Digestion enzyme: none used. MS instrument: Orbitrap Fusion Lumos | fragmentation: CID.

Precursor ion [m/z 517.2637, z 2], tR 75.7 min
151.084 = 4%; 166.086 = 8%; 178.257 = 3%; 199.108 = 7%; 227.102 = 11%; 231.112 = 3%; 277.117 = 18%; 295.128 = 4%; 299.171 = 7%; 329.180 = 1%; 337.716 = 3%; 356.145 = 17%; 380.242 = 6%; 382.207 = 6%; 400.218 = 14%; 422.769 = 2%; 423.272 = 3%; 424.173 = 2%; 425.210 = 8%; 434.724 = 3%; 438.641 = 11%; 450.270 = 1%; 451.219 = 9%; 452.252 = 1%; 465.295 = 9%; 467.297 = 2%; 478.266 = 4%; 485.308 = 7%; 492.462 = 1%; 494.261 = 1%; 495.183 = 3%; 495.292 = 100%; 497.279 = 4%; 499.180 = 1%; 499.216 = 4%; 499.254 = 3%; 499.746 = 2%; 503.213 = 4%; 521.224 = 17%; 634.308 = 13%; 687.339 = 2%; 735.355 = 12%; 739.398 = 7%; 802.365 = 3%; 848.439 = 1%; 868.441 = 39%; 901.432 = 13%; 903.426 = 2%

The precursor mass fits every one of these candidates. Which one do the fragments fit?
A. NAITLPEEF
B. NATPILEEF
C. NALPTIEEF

Candidate A. b and y ions matched: 11 for A, 7 for B and 9 for C.

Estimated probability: 0.99
Annotation: 495.292 -> b5-H2O, 868.441 -> b8, 277.117 -> y2-H2O, 521.224 -> y4, 356.145 -> int(PEE), 400.218 -> b4, 634.308 -> y5, 735.355 -> y6, 227.102 -> int(PE), 166.086 -> y1, 299.171 -> b3, 739.398 -> b7, 199.108 -> int(PE-CO), 382.207 -> b4-H2O, 503.213 -> y4-H2O, 295.128 -> y2, 424.173 -> y3, 848.439 -> y7